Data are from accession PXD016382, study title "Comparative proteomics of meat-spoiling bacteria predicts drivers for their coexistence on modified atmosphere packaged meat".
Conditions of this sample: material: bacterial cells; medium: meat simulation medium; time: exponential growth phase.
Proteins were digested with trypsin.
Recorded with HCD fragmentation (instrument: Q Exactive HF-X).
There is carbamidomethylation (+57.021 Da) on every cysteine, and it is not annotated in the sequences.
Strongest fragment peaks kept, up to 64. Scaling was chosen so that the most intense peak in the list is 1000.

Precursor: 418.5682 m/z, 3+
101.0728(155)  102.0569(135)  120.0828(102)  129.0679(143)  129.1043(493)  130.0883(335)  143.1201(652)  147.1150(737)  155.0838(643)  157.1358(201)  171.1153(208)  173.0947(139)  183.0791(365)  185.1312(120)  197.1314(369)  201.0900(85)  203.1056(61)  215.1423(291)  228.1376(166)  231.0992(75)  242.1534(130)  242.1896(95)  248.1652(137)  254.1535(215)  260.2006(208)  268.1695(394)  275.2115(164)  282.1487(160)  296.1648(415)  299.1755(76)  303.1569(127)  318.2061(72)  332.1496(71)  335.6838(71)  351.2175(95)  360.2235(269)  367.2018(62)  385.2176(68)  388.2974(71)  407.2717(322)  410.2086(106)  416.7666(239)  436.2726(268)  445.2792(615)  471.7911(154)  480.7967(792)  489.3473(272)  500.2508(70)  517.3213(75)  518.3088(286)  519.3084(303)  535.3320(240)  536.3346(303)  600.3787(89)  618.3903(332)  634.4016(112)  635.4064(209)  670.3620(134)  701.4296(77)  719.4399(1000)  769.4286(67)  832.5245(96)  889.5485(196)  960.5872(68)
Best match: EIEIVGIHDTK
ID confidence: medium, 80%
Marked peaks: 147.1150: y1, 248.1652: y2, 500.2508: y4, 670.3620: y6, 335.6838: y6^2, 769.4286: y7, 385.2176: y7^2, 129.1043: y1-18, 130.0883: y1-17, 173.0947: y3-18^2, 102.0569: a1, 215.1423: a2